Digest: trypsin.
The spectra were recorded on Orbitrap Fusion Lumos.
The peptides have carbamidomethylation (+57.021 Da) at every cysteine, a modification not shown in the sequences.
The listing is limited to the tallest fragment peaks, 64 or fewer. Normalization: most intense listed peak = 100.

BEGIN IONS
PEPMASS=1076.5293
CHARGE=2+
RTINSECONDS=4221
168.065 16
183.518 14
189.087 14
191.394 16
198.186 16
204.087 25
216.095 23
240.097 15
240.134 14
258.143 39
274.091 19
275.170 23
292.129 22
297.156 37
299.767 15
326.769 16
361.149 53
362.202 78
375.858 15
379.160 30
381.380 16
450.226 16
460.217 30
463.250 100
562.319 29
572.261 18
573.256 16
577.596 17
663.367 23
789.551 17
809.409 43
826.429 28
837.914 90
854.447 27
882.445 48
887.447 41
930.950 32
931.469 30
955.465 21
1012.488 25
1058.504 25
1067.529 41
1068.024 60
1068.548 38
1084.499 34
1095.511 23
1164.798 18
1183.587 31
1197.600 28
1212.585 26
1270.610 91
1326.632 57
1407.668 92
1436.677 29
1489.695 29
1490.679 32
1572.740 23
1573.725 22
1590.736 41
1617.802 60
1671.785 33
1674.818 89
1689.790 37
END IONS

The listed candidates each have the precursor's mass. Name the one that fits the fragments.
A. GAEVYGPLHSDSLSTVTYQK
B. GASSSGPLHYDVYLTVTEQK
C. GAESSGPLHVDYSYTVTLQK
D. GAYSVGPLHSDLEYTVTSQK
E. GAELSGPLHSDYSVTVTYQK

Candidate D. Ion matches (b and y): 4 for A, 3 for B, 2 for C, 26 for D and 2 for E.

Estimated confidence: very strong
Assigned peaks:
275.170  y(2)
362.202  y(3)
463.250  y(4)
562.319  y(5)
663.367  y(6)
826.429  y(7)
955.465  y(8)
1068.548  y(9)
1183.587  y(10)
1270.610  y(11)
1407.668  y(12)
1617.802  y(14)
809.409  y(14)++
1674.818  y(15)
837.914  y(15)++
887.447  y(16)++
1012.488  y(18)++
292.129  b(3)
379.160  b(4)
882.445  b(9)
1084.499  b(11)
1197.600  b(12)
1326.632  b(13)
1489.695  b(14)
1590.736  b(15)
1689.790  b(16)
258.143  y(2)-NH3
361.149  b(4)-H2O
460.217  b(5)-H2O
1572.740  b(15)-H2O
1671.785  b(16)-H2O
854.447  a(9)
1067.529  precursor-H2O++
1068.024  precursor-NH3++
189.087  int TS
216.095  int SQ